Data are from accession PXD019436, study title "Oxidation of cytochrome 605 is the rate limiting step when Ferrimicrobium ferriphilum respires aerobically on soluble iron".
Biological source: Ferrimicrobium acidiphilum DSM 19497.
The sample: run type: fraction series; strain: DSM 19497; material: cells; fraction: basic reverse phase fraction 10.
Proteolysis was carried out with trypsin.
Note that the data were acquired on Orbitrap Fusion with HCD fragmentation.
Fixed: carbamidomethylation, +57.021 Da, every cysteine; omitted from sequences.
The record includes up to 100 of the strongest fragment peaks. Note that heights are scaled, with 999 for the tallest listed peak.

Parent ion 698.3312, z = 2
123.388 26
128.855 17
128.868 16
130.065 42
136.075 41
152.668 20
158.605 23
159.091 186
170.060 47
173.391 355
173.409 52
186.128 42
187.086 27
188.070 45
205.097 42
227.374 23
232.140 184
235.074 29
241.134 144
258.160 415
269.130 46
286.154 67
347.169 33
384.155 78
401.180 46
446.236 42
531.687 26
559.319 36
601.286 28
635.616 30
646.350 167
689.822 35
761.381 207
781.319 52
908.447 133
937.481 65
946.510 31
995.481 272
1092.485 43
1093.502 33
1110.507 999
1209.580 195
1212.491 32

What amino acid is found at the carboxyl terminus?
Arginine, i.e. R.

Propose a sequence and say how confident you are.
WVDSFDSLVDGR (very high)

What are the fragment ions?
159.091 Imm-W | 232.140 y(2) | 258.160 a(2) | 286.154 b(2) | 347.169 y(3) | 401.180 b(3) | 446.236 y(4) | 559.319 y(5) | 646.350 y(6) | 689.822 parent-NH3 2+ | 761.381 y(7) | 908.447 y(8) | 995.481 y(9) | 1092.485 y(10)-H2O | 1110.507 y(10) | 1209.580 y(11)

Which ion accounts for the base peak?
For m/z 1110.507, the assignment is y(10): the last 10 residues (DSFDSLVDGR), charge 1+.

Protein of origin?
Pyruvate dehydrogenase E1 component (aceE, A0A0D8FY29), residues 71 to 82.